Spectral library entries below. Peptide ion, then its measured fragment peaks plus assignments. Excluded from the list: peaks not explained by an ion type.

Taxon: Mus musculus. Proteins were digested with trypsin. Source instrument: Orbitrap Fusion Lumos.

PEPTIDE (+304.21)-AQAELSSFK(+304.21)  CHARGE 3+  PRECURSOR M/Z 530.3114
> 120.081 0.23 (F immonium),
> 305.214 0.22 (whole tag),
> 376.251 0.20 (b1),
> 451.320 1.00 (y1),
> 504.310 0.37 (b2),
> 575.347 0.43 (b3),
> 598.388 0.26 (y2),
> 676.394 0.09 (a4),
> 685.421 0.14 (y3),
> 704.389 0.73 (b4),
> 772.452 0.15 (y4),
> 817.473 0.06 (b5),
> 904.507 0.14 (b6)
Confidence in the match: confident, 99%

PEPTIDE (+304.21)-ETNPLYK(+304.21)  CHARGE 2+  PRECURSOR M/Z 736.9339
> 136.076 0.13 (Y immonium),
> 183.149 0.10 (int(PL-CO)),
> 211.144 0.15 (int(PL)),
> 305.214 0.37 (whole tag),
> 406.261 0.17 (a1),
> 434.257 0.54 (b1),
> 451.320 0.75 (y1),
> 507.308 0.08 (a2),
> 535.304 0.23 (b2),
> 614.383 0.42 (y2),
> 621.352 0.20 (a3),
> 631.337 0.13 (b3-H2O),
> 649.347 1.00 (b3),
> 727.466 0.10 (y3),
> 746.401 0.22 (b4),
> 824.520 0.67 (y4),
> 831.488 0.18 (a5),
> 859.483 0.32 (b5),
> 994.554 0.10 (a6),
> 1022.546 0.13 (b6),
> 1039.614 0.09 (y6)
Confidence in the match: confident, 99%

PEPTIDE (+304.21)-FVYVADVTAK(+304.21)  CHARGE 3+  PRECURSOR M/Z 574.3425
> 120.081 0.37 (F immonium),
> 136.075 0.33 (Y immonium),
> 305.214 0.48 (whole tag),
> 451.320 1.00 (y1),
> 452.283 0.26 (b1),
> 522.357 0.52 (y2),
> 551.351 0.52 (b2),
> 623.404 0.42 (y3),
> 714.414 0.94 (b3),
> 813.482 0.24 (b4),
> 999.546 0.38 (b6)
Confidence in the match: confident, 99%